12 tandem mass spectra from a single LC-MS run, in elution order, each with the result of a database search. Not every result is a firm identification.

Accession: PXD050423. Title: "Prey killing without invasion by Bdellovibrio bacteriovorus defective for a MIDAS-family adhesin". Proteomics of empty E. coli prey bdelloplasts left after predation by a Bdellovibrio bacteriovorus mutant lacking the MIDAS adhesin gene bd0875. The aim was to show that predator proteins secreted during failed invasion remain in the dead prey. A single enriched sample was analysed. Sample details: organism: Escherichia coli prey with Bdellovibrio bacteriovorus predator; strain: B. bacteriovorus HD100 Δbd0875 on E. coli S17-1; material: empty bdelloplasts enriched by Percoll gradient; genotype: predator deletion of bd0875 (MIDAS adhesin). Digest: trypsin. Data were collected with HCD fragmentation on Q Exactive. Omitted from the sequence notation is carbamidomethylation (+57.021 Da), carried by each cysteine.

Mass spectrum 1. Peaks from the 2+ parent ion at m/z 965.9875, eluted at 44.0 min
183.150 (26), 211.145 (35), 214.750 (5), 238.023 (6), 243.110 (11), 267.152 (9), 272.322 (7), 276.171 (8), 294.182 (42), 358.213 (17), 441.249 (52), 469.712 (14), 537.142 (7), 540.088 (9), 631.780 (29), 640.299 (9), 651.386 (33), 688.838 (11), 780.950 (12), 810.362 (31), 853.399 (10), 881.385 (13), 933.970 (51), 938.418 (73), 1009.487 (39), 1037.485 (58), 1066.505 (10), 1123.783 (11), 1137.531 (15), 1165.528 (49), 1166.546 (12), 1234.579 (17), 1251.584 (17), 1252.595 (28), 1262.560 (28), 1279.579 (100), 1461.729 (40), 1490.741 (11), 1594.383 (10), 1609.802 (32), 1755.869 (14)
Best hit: RSMNTGYAGVQNPLFFK picked at isotope +1
Reliability: 99%
Fragment matches: 183.150 int(PL-28); 211.145 int(PL); 243.110 int(QN); 276.171 y2-18; 294.182 y2; 358.213 int(PLF); 441.249 y3; 469.712 b9^2; 631.780 b12-17^2; 640.299 b12^2; 651.386 y5; 810.362 b7; 853.399 a8; 881.385 b8; 938.418 b9; 1009.487 a10; 1037.485 b10; 1165.528 b11; 1251.584 a12; 1252.595 a12 iso1; 1262.560 b12-17; 1279.579 b12; 1755.869 y16-18

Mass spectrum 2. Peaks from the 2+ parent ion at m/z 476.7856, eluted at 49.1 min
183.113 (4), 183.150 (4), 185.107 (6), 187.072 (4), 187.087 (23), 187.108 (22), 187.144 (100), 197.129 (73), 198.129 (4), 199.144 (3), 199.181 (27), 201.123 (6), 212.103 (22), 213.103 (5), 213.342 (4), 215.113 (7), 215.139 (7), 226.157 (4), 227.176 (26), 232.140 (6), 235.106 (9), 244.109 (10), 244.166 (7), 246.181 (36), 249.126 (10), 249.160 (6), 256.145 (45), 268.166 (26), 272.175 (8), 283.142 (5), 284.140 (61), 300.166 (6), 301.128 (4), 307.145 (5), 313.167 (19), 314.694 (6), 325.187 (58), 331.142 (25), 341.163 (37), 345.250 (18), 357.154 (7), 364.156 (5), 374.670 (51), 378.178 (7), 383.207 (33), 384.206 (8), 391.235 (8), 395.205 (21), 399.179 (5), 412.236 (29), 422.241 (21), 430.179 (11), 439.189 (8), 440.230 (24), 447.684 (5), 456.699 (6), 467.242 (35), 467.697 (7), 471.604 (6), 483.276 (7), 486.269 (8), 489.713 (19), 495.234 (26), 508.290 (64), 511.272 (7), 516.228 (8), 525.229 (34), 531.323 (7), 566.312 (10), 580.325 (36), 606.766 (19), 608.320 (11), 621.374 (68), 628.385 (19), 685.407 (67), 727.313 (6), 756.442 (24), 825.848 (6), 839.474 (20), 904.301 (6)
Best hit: (+26.02)-IGAGPWVVK
Reliability: 80%
Other candidates: something else 20%
Fragment matches: 197.129 b2; 246.181 y2; 268.166 b3; 283.142 int(GAGP); 314.694 y5^2; 325.187 b4; 341.163 int(GPW); 345.250 y3; 383.207 int(PWV); 422.241 b5; 440.230 int(GPWV); 580.325 a6; 608.320 b6; 628.385 y5; 685.407 y6; 756.442 y7

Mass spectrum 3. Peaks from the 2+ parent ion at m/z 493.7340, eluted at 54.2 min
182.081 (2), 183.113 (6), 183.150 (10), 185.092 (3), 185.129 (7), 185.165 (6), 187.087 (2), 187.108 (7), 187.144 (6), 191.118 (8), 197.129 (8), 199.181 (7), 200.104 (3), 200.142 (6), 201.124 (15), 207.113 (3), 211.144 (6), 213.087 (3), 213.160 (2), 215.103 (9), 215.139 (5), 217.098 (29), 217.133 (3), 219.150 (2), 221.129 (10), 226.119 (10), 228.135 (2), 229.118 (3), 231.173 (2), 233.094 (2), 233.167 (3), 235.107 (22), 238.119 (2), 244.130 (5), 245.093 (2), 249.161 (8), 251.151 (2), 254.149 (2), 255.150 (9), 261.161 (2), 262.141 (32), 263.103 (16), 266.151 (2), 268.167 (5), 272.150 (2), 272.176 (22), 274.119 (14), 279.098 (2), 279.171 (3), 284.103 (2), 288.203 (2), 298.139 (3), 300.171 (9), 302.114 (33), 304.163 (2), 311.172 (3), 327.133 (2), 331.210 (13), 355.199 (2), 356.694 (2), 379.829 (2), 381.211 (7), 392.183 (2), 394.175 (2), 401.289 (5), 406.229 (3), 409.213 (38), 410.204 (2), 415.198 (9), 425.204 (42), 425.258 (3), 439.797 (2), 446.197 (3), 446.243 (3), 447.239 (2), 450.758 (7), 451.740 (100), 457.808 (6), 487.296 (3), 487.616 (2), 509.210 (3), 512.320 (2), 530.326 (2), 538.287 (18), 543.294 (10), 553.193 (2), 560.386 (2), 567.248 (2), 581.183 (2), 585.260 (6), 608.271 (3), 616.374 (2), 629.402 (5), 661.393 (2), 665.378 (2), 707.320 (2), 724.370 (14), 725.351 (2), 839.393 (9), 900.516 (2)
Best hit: FDWLYDK
Reliability: 99%
Peptide ends: one end was not made by the enzyme
Fragment matches: 235.107 a2; 244.130 y2-18; 245.093 b2-18; 262.141 y2; 263.103 b2; 392.183 int(LYD); 415.198 int(DWL); 425.204 y3; 538.287 y4; 707.320 b5-18; 724.370 y5; 839.393 y6

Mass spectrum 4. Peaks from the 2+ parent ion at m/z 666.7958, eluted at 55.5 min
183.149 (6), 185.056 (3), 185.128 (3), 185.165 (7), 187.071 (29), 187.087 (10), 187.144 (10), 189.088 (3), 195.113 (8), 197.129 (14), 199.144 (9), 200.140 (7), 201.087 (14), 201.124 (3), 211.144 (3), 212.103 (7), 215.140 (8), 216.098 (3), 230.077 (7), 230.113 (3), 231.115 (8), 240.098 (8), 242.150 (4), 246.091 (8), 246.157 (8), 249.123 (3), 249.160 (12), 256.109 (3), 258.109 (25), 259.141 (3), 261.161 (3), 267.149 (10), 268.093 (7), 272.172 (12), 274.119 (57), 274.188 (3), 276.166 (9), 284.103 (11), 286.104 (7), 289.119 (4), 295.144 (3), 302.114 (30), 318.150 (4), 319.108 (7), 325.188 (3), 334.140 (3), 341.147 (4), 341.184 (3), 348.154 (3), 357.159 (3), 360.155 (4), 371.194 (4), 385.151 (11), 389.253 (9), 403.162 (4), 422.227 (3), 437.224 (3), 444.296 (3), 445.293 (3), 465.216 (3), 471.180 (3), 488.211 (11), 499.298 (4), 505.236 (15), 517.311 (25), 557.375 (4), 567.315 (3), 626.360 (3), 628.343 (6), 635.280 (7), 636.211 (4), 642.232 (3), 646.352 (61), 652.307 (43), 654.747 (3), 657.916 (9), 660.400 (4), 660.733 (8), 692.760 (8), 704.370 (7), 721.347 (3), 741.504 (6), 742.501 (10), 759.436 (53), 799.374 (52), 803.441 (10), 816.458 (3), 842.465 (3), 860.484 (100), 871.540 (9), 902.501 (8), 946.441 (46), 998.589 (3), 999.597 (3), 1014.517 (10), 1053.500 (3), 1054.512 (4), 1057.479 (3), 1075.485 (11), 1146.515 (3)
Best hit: ADAEFFFNTDR
Reliability: 98%
Peptide ends: one end was not made by the enzyme
Fragment matches: 187.071 b2; 230.113 a3; 240.098 b3-18; 258.109 b3; 348.154 int(AEF); 465.216 y7-17^2; 488.211 y4-17; 505.236 y4; 635.280 y5-17; 652.307 y5; 799.374 y6; 946.441 y7; 1057.479 y8-18; 1075.485 y8; 1146.515 y9

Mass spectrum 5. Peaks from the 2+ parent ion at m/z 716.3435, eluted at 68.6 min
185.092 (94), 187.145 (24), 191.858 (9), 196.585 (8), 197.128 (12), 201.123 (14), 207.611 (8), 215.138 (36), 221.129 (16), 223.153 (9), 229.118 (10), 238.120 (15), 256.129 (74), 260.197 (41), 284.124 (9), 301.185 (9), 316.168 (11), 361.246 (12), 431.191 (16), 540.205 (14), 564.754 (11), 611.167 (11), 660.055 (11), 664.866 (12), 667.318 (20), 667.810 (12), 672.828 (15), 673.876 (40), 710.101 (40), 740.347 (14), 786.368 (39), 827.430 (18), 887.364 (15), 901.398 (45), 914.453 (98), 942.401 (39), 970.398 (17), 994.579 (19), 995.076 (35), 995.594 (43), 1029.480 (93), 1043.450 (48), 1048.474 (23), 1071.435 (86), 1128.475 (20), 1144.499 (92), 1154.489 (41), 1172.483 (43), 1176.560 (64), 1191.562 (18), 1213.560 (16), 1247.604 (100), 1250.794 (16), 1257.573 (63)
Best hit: SPAFDSIMAETLK, carrying a sodium ion in place of a proton (+21.982 Da) at an undetermined site
Reliability: 90%
Fragment matches: 185.092 b2; 187.145 int(TL-28); 197.128 int(TL-18); 201.123 int(SI); 215.138 int(TL); 238.120 b3-18; 256.129 b3; 260.197 y2; 316.168 int(PAF); 361.246 y3; 431.191 int(PAFD); 672.828 y12^2; 827.430 y7; 914.453 y8; 1029.480 y9; 1043.450 a10; 1071.435 b10; 1144.499 a11; 1154.489 b11-18; 1172.483 b11; 1176.560 y10; 1247.604 y11

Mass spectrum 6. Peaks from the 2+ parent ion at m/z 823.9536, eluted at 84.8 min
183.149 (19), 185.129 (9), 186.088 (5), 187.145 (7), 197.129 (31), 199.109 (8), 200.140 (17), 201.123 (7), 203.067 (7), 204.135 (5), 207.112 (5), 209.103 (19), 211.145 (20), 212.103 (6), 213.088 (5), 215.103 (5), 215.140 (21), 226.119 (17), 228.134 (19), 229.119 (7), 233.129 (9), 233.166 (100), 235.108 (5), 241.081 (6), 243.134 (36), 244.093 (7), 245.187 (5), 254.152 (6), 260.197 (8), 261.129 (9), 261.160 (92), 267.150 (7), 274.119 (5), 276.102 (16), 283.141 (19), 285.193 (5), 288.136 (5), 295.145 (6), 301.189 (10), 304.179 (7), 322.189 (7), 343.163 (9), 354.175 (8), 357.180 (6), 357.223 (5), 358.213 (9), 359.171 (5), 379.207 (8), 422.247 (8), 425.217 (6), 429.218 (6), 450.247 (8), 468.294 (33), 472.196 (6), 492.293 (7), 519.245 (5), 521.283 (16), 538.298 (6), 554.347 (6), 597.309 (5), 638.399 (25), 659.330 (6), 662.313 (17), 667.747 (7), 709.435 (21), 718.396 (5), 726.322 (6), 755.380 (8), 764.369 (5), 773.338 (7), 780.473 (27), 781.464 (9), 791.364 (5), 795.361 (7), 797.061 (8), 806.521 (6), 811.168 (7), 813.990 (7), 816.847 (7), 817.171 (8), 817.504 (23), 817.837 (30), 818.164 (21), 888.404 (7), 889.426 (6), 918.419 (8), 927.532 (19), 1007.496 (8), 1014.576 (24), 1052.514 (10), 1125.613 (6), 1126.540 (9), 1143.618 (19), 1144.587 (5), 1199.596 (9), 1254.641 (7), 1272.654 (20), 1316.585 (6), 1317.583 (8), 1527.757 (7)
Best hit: LFLEESFAAGLHALK picked at isotope +1
Reliability: 99%
Fragment matches: 233.166 a2; 260.197 y2; 261.160 b2; 322.189 int(LHA); 379.207 int(AGLH); 468.294 y4; 519.245 int(FLEE); 638.399 y6; 709.435 y7; 780.473 y8; 927.532 y9; 1014.576 y10; 1125.613 y11-18; 1143.618 y11; 1254.641 y12-18; 1272.654 y12

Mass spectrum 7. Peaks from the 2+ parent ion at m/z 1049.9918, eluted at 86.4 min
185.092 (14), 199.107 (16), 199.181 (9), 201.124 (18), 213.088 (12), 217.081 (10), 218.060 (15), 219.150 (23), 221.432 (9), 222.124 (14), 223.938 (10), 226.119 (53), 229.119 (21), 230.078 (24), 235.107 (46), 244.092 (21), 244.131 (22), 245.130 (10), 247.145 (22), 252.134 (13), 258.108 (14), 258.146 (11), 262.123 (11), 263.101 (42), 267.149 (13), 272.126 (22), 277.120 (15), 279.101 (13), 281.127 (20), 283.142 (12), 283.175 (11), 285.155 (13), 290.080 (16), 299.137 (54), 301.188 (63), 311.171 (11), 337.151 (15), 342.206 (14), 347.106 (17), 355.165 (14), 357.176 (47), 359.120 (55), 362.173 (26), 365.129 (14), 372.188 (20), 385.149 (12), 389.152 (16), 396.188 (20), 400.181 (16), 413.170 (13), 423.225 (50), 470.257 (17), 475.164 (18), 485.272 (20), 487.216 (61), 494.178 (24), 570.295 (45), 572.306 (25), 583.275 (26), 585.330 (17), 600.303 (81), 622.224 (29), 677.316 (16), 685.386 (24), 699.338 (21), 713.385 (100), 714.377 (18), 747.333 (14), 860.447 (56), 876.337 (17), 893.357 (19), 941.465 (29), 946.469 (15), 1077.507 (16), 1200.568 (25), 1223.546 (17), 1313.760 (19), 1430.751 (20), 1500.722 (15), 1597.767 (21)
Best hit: DKQDLIFGCEQGVDFVAAS
Reliability: 70%
Other candidates: something else 30%
Fragment matches: 226.119 b2-18; 244.131 b2; 272.126 int(GVD); 285.155 int(QGV); 342.206 int(DLI); 347.106 int(GCE); 355.165 b3-17; 357.176 int(QDL); 362.173 int(VDF); 365.129 int(FGC); 372.188 b3; 400.181 int(QGVD); 475.164 int(GCEQ); 485.272 int(KQDL); 487.216 b4; 572.306 a5; 583.275 b5-17; 600.303 b5; 685.386 a6; 713.385 b6; 860.447 b7; 1077.507 b9

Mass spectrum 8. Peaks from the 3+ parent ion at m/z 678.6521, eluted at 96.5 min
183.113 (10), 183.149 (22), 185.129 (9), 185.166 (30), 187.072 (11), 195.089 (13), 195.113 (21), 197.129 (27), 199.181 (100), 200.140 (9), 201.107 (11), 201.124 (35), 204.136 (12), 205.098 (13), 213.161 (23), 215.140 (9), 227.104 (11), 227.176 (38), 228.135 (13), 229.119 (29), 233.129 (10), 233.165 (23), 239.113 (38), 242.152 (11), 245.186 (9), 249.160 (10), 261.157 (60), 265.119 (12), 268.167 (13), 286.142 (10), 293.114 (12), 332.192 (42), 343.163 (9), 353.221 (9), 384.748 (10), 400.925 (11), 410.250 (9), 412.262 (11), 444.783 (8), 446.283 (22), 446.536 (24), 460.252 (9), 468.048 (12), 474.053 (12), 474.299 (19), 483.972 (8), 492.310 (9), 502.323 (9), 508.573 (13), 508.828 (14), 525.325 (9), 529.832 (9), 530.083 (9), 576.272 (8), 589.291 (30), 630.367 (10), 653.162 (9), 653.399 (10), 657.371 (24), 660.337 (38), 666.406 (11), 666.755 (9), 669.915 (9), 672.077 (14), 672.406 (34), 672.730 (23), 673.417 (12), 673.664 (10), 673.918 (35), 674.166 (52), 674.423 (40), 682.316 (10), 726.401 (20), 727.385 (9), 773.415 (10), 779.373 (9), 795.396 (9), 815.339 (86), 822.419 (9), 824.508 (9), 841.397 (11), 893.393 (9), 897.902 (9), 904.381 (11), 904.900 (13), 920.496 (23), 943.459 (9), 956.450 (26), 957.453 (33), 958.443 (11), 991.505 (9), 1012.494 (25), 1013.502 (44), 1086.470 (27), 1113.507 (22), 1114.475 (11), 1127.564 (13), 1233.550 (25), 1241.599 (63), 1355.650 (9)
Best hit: unidentified

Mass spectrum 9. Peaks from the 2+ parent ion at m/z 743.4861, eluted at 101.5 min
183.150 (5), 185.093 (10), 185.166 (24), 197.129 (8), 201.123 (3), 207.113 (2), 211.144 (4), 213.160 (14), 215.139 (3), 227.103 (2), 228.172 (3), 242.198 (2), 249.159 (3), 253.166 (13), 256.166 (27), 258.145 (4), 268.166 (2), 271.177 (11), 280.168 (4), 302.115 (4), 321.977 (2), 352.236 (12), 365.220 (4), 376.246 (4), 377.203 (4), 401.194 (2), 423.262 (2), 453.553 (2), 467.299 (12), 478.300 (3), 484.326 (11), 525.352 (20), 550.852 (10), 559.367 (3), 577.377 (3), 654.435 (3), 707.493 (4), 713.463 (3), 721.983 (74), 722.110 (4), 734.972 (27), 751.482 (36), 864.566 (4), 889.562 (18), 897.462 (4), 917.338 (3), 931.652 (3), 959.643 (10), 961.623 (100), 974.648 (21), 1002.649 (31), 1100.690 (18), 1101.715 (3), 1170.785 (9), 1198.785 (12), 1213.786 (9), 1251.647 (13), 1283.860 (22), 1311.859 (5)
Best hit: (+43.01)-IVIRPLPGLPVIR
Reliability: 80%
Other candidates: something else 20%
Fragment matches: 183.150 int(PL-28); 185.166 int(VI-28); 197.129 int(PV); 211.144 int(PL); 213.160 int(VI); 228.172 a2; 256.166 b2; 268.166 int(LPG); 271.177 y2-17; 365.220 int(PLPG); 376.246 y7^2; 467.299 y4-17; 484.326 y4; 525.352 b4; 550.852 y10-17^2; 559.367 y10^2; 577.377 int(PGLPVI); 654.435 y6; 734.972 precursor-17^2; 751.482 y7; 864.566 y8; 889.562 b8; 961.623 y9; 974.648 a9; 1002.649 b9; 1100.690 y10-17; 1198.785 b11; 1213.786 y11-17; 1283.860 a12; 1311.859 b12

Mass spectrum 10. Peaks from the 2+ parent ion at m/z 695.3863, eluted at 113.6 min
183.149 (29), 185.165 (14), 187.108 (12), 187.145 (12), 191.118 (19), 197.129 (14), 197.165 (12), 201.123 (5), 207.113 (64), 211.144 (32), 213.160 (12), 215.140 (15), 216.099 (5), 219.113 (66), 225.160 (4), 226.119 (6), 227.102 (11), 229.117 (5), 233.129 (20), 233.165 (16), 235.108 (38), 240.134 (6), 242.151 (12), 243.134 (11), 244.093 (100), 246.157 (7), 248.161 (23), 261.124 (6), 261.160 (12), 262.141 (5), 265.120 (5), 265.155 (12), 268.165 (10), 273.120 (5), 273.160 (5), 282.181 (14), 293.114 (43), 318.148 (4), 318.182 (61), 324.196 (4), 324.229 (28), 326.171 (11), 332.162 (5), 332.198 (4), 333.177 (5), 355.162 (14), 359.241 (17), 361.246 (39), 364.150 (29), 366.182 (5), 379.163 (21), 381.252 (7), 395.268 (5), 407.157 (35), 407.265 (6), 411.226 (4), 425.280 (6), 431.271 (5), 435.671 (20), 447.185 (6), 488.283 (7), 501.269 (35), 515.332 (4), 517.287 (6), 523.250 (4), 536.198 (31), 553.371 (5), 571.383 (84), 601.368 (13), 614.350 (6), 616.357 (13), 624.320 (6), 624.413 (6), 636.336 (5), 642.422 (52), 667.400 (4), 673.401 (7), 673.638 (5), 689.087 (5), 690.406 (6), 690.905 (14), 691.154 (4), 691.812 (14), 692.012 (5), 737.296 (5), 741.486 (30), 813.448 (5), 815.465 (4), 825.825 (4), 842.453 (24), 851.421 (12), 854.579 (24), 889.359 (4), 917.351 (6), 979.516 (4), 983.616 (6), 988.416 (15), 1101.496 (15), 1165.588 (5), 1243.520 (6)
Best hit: (+43.01)-EAYELVAPILTK
Reliability: 90%
Fragment matches: 216.099 a2; 244.093 b2; 248.161 y2; 268.165 int(VAP); 282.181 int(API); 324.229 int(PIL); 361.246 y3; 364.150 int(AYE); 379.163 a3; 381.252 int(LVAP); 395.268 int(APIL); 407.157 b3; 425.280 int(PILT); 536.198 b4; 553.371 y5-18; 571.383 y5; 624.413 y6-18; 642.422 y6; 741.486 y7; 854.579 y8; 983.616 y9

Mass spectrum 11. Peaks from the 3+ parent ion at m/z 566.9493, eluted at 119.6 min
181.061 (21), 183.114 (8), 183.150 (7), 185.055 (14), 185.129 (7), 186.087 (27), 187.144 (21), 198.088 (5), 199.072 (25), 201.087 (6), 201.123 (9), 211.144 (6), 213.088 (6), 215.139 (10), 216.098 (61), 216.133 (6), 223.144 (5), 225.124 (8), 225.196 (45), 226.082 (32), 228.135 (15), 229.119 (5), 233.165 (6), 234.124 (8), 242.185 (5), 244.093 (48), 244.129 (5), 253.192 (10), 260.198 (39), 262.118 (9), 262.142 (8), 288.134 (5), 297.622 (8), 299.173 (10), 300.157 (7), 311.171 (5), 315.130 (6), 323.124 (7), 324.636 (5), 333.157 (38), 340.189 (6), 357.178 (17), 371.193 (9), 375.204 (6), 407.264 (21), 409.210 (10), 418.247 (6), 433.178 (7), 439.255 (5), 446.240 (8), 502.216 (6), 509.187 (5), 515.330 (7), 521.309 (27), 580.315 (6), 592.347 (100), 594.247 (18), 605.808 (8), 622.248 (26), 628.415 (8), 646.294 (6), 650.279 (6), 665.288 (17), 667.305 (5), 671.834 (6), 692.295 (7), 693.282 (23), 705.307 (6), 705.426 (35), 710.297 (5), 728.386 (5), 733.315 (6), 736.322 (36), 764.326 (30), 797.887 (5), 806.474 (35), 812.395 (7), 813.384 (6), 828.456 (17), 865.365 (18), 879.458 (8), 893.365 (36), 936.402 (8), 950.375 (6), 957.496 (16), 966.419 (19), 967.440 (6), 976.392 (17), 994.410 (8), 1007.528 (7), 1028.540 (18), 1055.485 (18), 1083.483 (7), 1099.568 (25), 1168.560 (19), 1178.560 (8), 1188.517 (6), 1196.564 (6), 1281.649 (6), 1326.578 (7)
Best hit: NELNEAAETLANFLK with a sodium ion in place of a proton (+21.982 Da); the site is not settled
Reliability: 90%
Fragment matches: 216.098 a2; 226.082 b2-18; 242.185 y2-18; 244.093 b2; 260.198 y2; 299.173 int(LAN); 315.130 int(NEA); 333.157 int(ANF); 357.178 b3; 375.204 int(NFL); 407.264 y3; 446.240 int(LANF); 521.309 y4; 592.347 y5; 605.808 y11-18^2; 671.834 y12^2; 705.426 y6; 728.386 y13^2; 806.474 y7; 865.365 a8; 893.365 b8; 957.496 y8; 966.419 a9; 976.392 b9-18; 994.410 b9; 1028.540 y9; 1099.568 y10

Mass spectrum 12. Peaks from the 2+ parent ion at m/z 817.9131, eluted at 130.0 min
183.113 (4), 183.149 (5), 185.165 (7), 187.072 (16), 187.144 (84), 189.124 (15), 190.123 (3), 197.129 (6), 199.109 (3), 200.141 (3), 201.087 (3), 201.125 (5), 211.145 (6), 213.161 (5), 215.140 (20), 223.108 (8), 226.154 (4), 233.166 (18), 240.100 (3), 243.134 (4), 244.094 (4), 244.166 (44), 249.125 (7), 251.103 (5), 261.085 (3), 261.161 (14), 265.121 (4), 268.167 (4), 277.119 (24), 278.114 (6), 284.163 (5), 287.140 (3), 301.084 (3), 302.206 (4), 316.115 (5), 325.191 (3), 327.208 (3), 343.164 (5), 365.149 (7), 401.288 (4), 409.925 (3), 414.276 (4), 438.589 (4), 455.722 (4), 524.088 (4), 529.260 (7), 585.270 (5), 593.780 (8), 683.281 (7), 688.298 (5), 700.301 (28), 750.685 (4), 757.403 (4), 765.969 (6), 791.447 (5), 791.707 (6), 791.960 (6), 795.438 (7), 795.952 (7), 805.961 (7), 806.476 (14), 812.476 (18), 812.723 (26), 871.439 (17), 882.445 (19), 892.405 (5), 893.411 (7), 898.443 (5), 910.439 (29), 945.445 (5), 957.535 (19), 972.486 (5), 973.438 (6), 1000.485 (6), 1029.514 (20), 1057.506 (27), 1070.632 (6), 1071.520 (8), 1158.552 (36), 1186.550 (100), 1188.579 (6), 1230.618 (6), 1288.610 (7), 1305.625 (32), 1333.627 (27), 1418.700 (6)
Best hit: DAENNRPLFEFLGL
Reliability: 99%
Peptide ends: one end was not made by the enzyme
Fragment matches: 187.072 b2; 189.124 y2; 302.206 y3; 316.115 b3; 455.722 b8^2; 529.260 b9^2; 585.270 b10-17^2; 593.780 b10^2; 683.281 b6-17; 700.301 b6; 882.445 a8; 893.411 b8-17; 910.439 b8; 1029.514 a9; 1057.506 b9; 1158.552 a10; 1186.550 b10; 1305.625 a11; 1333.627 b11